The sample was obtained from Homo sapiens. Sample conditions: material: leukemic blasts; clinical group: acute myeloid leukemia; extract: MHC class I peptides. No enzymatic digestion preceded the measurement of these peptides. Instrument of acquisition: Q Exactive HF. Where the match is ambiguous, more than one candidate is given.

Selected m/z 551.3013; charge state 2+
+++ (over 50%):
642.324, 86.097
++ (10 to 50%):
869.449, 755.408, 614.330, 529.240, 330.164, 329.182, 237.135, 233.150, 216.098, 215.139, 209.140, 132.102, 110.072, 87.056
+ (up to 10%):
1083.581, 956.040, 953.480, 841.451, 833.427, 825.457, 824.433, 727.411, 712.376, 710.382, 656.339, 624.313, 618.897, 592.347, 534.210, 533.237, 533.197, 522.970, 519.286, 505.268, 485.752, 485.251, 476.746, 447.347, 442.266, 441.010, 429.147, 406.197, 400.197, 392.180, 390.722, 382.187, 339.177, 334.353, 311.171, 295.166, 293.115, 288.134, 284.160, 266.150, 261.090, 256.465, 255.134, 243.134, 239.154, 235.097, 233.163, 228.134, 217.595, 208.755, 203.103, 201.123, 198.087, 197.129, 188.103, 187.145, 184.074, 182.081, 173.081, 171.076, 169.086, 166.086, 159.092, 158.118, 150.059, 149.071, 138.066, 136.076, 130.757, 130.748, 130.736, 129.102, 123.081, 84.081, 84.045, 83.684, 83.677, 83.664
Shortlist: {"HVYELLNTI": "99%"}
Mods: none | Calculated monoisotopic mass: 1100.5866 Da | Precursor mass error: +1.3 ppm | Explained intensity: 78% | Backbone bonds with an ion: 7 of 8 | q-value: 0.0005 | Source protein: Nck-associated protein 1-like (NCKAP1L, P55160) | Neutral mass: 1100.588 Da
Peak identities:
ion	m/z
b5	642.324
Imm-L/I	86.097
b6	755.408
b2	237.135
b4	529.240
y2	233.150
b7	869.449
y3-H2O	329.182
Imm-H	110.072
a2	209.140
y1	132.102
Imm-N	87.056
a5	614.330
int. NT	216.098
y2-H2O	215.139
y3-NH3	330.164
a6	727.411
Imm-Y	136.076
int. YEL	406.197
b3-H2O	382.187
b3	400.197
int. NT-CO	188.103
int. LN	228.134
int. NT-H2O	198.087
int. YE	293.115
b5-H2O	624.313
a7	841.451
b8-NH3	953.480
int. EL	243.134
b8++	485.752
Imm-E-H2O	84.045
b8-H2O++	476.746
int. VYEL	505.268
int. VYE	392.180
y4-H2O	442.266